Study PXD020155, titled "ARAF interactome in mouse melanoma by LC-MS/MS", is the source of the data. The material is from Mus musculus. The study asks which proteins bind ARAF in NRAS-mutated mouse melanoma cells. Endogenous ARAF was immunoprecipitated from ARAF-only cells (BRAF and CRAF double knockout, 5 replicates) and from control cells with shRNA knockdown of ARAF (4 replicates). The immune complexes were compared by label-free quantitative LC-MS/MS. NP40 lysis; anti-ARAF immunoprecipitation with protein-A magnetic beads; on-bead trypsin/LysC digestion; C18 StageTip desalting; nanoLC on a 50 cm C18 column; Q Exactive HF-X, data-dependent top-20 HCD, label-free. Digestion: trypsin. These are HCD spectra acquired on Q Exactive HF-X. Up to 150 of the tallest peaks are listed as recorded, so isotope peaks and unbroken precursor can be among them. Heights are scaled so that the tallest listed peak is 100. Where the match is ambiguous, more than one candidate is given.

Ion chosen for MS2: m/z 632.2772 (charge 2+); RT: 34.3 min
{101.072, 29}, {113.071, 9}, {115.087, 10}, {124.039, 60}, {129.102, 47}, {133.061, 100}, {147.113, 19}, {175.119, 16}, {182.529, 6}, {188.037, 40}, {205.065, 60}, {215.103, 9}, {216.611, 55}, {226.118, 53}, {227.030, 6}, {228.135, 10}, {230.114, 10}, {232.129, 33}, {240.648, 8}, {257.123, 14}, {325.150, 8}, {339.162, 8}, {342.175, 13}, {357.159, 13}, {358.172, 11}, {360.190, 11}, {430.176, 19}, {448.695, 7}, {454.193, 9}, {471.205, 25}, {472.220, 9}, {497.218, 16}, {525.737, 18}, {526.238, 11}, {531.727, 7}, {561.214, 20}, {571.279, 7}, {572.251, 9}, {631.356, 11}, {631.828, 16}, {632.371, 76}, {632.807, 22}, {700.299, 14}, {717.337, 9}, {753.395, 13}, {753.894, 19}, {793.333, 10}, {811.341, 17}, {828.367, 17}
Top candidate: GM[Oxidation]PQMNTQQVN, 99%
Mods: oxidation on M2 | Elemental formula: C49H82N16O19S2 | Matched intensity: 36% | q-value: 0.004 | Source protein: Caprin-1 (Caprin1, Q60865) | Position in protein: 697-707 | Organism: Mus musculus | Residues the ladder does not order: G1-M2, P3-Q4, N6-Q8
Ion assignments: 133.061 y1, 232.129 y2, 360.190 y3, 205.065 b2, 430.176 b4, 561.214 b5, 215.103 y2-NH3, 342.175 y3-H2O, 571.279 y5-H2O, 497.218 b5-CH4SO, 357.159 int PQM, 358.172 int TQQ, 471.205 int PQMN, 572.251 int PQMNT, 101.072 Q immonium